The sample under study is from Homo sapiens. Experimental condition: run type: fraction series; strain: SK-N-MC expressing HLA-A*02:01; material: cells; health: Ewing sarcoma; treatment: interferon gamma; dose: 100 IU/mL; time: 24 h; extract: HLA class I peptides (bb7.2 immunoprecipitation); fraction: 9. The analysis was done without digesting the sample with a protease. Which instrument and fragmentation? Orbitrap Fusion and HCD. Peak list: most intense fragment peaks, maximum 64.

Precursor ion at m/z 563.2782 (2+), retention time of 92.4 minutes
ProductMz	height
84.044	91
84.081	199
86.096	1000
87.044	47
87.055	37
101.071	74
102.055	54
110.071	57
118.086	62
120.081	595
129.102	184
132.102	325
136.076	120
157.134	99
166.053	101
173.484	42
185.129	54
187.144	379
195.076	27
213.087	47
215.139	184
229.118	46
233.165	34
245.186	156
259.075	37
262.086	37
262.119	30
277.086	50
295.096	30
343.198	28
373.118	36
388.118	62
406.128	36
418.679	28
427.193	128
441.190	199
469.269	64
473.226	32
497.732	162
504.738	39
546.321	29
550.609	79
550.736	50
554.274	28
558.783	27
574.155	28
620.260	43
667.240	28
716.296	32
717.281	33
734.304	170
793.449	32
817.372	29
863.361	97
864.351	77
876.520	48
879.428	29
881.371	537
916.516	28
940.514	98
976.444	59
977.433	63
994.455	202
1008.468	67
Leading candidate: TLEEM(+15.99)NFLL
Match probability: 0.99
PTMs: oxidation on M5
Calculated monoisotopic mass: 1124.5424 Da
Precursor error: -0.5 ppm
Intensity explained: 65%
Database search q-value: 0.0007
Protein match: Protein FAM135A (FAM135A, Q9P2D6)
Ions assigned:
84.044 imm(E-H2O)
86.096 imm(L/I)
87.055 imm(N)
102.055 imm(E)
120.081 imm(F)
132.102 y1
187.144 a2
215.139 b2
245.186 y2
259.075 int EM(+15.99)-H2O
262.086 int M(+15.99)N
262.119 int NF
277.086 int EM(+15.99)
388.118 int EEM(+15.99)-H2O
406.128 int EEM(+15.99)
473.226 b4
554.274 parent-H2O^2+
620.260 b5
716.296 b6-H2O
717.281 b6-NH3
734.304 b6
817.372 b7-CH4SO
863.361 b7-H2O
864.351 b7-NH3
881.371 b7
976.444 b8-H2O
977.433 b8-NH3
994.455 b8